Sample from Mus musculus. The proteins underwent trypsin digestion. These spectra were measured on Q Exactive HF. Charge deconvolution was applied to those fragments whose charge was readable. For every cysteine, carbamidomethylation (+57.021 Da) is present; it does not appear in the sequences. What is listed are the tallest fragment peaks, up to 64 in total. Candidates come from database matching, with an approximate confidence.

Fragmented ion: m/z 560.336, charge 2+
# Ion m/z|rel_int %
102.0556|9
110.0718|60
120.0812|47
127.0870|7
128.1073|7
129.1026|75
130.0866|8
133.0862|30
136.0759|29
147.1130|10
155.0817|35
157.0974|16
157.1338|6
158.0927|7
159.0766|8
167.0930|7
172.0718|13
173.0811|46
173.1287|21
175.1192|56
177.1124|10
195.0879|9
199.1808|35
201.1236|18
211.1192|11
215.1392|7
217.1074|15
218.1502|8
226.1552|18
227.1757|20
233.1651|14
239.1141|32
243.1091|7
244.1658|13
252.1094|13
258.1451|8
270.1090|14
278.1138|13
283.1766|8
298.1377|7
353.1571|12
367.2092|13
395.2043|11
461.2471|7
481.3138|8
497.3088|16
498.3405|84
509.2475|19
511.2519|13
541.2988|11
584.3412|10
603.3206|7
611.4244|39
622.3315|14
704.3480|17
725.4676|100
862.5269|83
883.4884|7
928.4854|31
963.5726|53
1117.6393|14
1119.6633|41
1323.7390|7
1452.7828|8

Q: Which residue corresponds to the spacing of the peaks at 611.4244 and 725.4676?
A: The residue matching the gap of 114.0432 is asparagine (N), residue mass 114.0429.

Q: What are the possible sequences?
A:
  GVTHNIPLLR, 99%

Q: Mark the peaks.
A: 175.1192: y1, 498.3405: y4, 611.4244: y5, 725.4676: y6, 862.5269: y7, 963.5726: y8, 157.0974: b2, 258.1451: b3, 395.2043: b4, 509.2475: b5, 622.3315: b6, 158.0927: y1-NH3, 481.3138: y4-NH3, 129.1026: a2, 367.2092: a4, 1119.6633: parent, 173.1287: int(VT-CO), 199.1808: int(LL-CO), 201.1236: int(VT), 211.1192: int(TH-CO), 227.1757: int(LL), 239.1141: int(TH), 252.1094: int(HN), 353.1571: int(THN), 110.0718: immonium H

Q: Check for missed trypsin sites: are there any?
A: Missed cleavages: none.

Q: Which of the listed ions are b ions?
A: b2, b3, b4, b5 and b6.